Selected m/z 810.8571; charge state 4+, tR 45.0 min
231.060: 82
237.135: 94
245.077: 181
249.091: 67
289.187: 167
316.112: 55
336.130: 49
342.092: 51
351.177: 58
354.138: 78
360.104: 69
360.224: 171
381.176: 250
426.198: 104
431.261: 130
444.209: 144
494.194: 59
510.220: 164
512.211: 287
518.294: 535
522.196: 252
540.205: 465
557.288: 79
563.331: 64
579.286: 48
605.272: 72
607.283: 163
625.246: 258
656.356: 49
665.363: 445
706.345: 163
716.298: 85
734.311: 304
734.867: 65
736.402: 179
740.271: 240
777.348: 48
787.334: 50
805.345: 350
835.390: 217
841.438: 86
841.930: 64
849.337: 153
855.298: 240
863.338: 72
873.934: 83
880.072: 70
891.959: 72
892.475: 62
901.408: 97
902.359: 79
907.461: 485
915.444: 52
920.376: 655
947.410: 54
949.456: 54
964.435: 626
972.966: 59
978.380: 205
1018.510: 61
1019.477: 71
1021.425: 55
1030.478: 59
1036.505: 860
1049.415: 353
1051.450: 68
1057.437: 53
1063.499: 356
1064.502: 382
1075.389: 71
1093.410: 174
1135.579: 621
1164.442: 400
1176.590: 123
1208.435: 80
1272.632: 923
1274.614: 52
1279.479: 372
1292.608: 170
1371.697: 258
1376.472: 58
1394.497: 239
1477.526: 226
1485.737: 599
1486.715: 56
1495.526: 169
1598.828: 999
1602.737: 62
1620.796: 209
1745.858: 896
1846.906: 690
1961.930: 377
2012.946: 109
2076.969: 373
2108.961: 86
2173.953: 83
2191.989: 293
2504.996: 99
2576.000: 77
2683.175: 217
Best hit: ADESHPPADEDDDTM(+15.99)INVHVEGNAFSAAAAK
Reliability: almost certain
PTMs: oxidation on M15 | Molecular formula: C134H202N38O54S | Theoretical neutral mass: 3239.3949 Da | Order not shown by the fragments: A1-E3, S4-H5, G22-N23, A29-K31
Annotated peaks: y3 at 289.19 | y4 at 360.22 | y5 at 431.26 | y6 at 518.29 | y7 at 665.36 | y8 at 736.40 | y10 at 907.46 | y11 at 1036.51 | y12 at 1135.58 | y13 at 1272.63 | y14 at 1371.70 | y15 at 1485.74 | y16 at 1598.83 | y17 at 1745.86 | y18 at 1846.91 | y19 at 1961.93 | y20 at 2076.97 | y21 at 2191.99 | b3 at 316.11 | b5 at 540.21 | b7 at 734.31 | b8 at 805.35 | b9 at 920.38 | b10 at 1049.42 | b11 at 1164.44 | b12 at 1279.48 | b13 at 1394.50 | b14 at 1495.53 | b23 at 2505.00 | y11-NH3 at 1019.48 | y15-NH3(2+) at 734.87 | y18-NH3(2+) at 915.44 | y19-NH3(2+) at 972.97 | y20-NH3(2+) at 1030.48 | y21-H2O at 2173.95 | y26-H2O at 2683.18 | b5-H2O at 522.20 | b7-H2O at 716.30 | b8-H2O at 787.33 | b9-H2O at 902.36 | b13-H2O at 1376.47 | b14-H2O at 1477.53 | a5 at 512.21 | a8 at 777.35 | a10 at 1021.43 | internal DD at 231.06 | internal VH at 237.14 | internal DE at 245.08 | internal TM(+15.99) at 249.09 | internal ESH-H2O at 336.13 | internal DED-H2O at 342.09 | internal NVH at 351.18 | internal ESH at 354.14 | internal DED at 360.10 | internal PPAD at 381.18 | internal PPADE at 510.22 | internal PPADED at 625.25
Apparently also in the isolation window: LGSADLVEEVNSSGSR [z=2] - b5 at 444.21 | y6 at 607.28 | b7 at 656.36 | y7 at 706.35 | y8 at 835.39 | y9 at 964.44 | y10 at 1063.50 | y11 at 1176.59

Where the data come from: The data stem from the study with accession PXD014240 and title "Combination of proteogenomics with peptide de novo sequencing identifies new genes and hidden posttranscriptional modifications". The sample was sourced from Sordaria macrospora. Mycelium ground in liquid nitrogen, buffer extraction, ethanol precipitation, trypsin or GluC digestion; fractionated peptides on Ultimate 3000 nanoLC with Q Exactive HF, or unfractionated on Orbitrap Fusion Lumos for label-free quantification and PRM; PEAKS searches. The peptides come from proteins digested with trypsin.